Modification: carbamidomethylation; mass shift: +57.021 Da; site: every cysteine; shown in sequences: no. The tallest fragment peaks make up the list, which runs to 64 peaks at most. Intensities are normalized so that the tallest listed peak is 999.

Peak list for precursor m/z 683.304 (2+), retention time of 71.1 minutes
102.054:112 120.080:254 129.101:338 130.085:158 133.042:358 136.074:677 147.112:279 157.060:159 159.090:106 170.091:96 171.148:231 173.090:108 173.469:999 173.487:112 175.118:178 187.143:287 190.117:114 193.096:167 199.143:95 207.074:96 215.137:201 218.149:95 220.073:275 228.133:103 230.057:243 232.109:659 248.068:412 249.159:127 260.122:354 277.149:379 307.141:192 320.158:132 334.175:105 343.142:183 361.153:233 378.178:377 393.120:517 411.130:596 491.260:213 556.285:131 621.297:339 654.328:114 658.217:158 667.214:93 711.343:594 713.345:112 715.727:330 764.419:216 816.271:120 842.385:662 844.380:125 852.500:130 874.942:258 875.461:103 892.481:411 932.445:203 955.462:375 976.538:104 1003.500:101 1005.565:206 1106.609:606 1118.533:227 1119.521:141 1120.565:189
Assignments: 147.112 is y1 +K, 218.149 is y2 +A, 378.178 is y3 +C, 491.260 is y4 +L, 654.328 is y5 +Y, 711.343 is y6 +G, 842.385 is y7 +M, 955.462 is y8 +L, 1118.533 is y9 +Y, 248.068 is b2 +CS, 411.130 is b3 +Y, 129.101 is y1-H2O, 130.085 is y1-NH3, 361.153 is y3-NH3, 230.057 is b2-H2O, 393.120 is b3-H2O, 133.042 is a1, 220.073 is a2, 334.175 is int GYL, 136.074 is immonium Y
Candidate peptides:
- CSYLMGYLCAK (very high, 99%)
Calculated mass: 1364.5927 Da
Intensity explained: 42%
Cleavages seen: 9 of 10
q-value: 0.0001
Organism: Labeo rohita
Order not shown by the fragments: C1-S2

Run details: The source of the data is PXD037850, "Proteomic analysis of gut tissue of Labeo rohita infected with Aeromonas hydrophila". Sample origin: Labeo rohita. Sample conditions: material: intestine tissue; treatment: vehicle (PBS injection); time: 48 hours post infection. Digestion enzyme: trypsin. Fragment spectra were generated by HCD and measured on Orbitrap Fusion.